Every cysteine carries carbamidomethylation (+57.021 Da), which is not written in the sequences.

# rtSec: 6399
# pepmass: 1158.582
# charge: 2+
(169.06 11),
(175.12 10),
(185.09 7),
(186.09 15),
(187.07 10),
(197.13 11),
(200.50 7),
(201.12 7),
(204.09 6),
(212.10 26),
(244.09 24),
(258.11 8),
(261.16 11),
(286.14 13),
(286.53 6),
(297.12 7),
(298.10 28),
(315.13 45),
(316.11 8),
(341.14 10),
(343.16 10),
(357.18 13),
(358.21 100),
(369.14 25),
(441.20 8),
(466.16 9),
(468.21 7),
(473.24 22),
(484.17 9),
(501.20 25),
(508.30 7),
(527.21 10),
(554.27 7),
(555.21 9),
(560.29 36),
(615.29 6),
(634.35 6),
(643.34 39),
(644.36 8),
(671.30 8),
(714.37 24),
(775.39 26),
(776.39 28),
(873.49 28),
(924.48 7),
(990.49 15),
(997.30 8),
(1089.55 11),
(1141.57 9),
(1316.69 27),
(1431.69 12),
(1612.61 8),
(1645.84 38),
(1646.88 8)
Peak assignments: 261.16: y2 +NK, 358.21: y3 +P, 473.24: y4 +D, 643.34: y6 +GL, 714.37: y7 +A, 990.49: y9 +FE, 1089.55: y10 +V, 1316.69: y13 +GGL, 1431.69: y14 +D, 1645.84: y16 +TL, 186.09: b2 +AN, 315.13: b3 +E, 501.20: b5 +AD, 671.30: b7 +AV, 169.06: b2-NH3, 297.12: b3-H2O, 298.10: b3-NH3, 369.14: b4-NH3, 484.17: b5-NH3, 555.21: b6-NH3, 187.07: internal AD, 201.12: internal VT, 212.10: internal PN, 244.09: internal NE, 258.11: internal ADA, 286.14: internal DAV, 316.11: internal EAD, 357.18: internal ADAV
Suggested sequence: ANEADAVTLDGGLVFEAGLDPNK
Confidence in the match: secure
Elemental formula: C100H158N26O37
Matched intensity: 67%
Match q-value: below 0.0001
Organism: Felis catus
Order not shown by the fragments: A1-N2, A4-D5, A6-V7, T8-L9, G11-L13, F15-E16, G18-L19, N22-K23

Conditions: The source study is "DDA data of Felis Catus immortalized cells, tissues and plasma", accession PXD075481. The biological source of the sample is Felis catus. Sample details: material: brain tissue; health: healthy. Protease: trypsin. Instrument used: Q Exactive HF. Fragmentation used: HCD.